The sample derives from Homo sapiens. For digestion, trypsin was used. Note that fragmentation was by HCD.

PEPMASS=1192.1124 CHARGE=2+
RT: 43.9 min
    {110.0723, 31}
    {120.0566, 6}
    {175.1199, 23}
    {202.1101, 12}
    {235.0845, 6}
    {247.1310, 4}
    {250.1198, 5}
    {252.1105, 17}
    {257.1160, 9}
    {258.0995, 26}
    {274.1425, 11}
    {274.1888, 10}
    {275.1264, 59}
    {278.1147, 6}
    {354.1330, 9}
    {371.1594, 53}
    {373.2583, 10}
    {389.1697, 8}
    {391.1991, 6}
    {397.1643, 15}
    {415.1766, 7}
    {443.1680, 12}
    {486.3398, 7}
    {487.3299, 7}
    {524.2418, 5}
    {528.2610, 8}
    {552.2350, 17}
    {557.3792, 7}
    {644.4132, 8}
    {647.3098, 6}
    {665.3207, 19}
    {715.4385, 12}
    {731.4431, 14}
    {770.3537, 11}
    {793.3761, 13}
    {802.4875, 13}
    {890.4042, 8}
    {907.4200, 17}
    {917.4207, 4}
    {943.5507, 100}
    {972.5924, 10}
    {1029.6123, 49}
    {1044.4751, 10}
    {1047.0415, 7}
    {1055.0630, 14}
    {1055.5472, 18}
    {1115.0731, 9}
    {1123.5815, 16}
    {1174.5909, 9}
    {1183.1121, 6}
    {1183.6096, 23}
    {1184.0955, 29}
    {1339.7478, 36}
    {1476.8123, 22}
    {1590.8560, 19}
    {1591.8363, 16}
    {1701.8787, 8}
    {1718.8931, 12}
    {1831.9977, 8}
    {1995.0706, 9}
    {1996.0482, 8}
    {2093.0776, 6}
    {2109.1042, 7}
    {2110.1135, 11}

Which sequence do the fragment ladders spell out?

The neutral mass calculated from the precursor m/z 1192.1124 and charge 2+ is 2382.210 Da.

Starting from water plus a proton (19.018), the y series reads from the C-terminus:
y1 175.1199: +156.1021 = R
y2 274.1888: +99.0689 = V
y3 373.2583: +99.0695 = V
y4 486.3398: +113.0815 = L/I
y5 557.3792: +71.0394 = A
y6 644.4132: +87.0340 = S
y7 731.4431: +87.0299 = S
y8 802.4875: +71.0444 = A
y10 972.5924: +170.1049 = perhaps A + V, or G + L/I (order unknown)
y11 1029.6123: +57.0199 = G
y13 1339.7478: +310.1355 = perhaps F + Y (order unknown)
y14 1476.8123: +137.0645 = H
y15 1590.8560: +114.0437 = N
y17 1831.9977: +241.1417 = perhaps L/I + Q (order unknown)
y18 1995.0706: +163.0729 = Y
y19 2109.1042: +114.0336 = N
Final y -> MH+: 274.11 = maybe H + H

b ladder from the N-terminus, baseline proton = 1.007:
b2 275.1264: +274.1191 = maybe H + H
b3 389.1697: +114.0433 = N
b4 552.2350: +163.0653 = Y
b5 665.3207: +113.0857 = L/I
b6 793.3761: +128.0554 = Q
b7 907.4200: +114.0439 = N
b8 1044.4751: +137.0551 = H

Together the steps give [274.1191]NYLQNH[310.1355]G[170.1049]ASSALVVR, with each open stretch written as its mass. Mass does not tell L from I, so L stands for either.

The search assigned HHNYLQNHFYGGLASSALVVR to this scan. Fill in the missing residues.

274.1191: HH, 274.118 by calculation
310.1355: FY, 310.132 by calculation
170.1049: GL, 170.106 by calculation
The whole peptide comes to 2382.198 Da, against 2382.210 measured.

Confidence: 0.99
Marked peaks:
ion	m/z
immonium H	110.07
y1	175.12
a2	247.13
int. NY-CO	250.12
int. HN	252.11
b2-H2O	257.12
y2	274.19
b2	275.13
int. NY	278.11
b3-H2O	371.16
y3	373.26
b3	389.17
int. NYL	391.20
int. HNY	415.18
y4	486.34
a4	524.24
int. HNYL	528.26
b4	552.24
y5	557.38
y6	644.41
b5-H2O	647.31
b5	665.32
y7	731.44
b6	793.38
y8	802.49
b7-NH3	890.40
b7	907.42
y10	972.59
y11	1029.61
b8	1044.48
y19^2	1055.06
y20-NH3^2	1115.07
y20^2	1123.58
precursor-H2O^2	1183.11
precursor-NH3^2	1183.61
y13	1339.75
y14	1476.81
y15	1590.86
y16-NH3	1701.88
y16	1718.89
y17	1832.00
y18	1995.07
y19	2109.10
y19 iso1	2110.11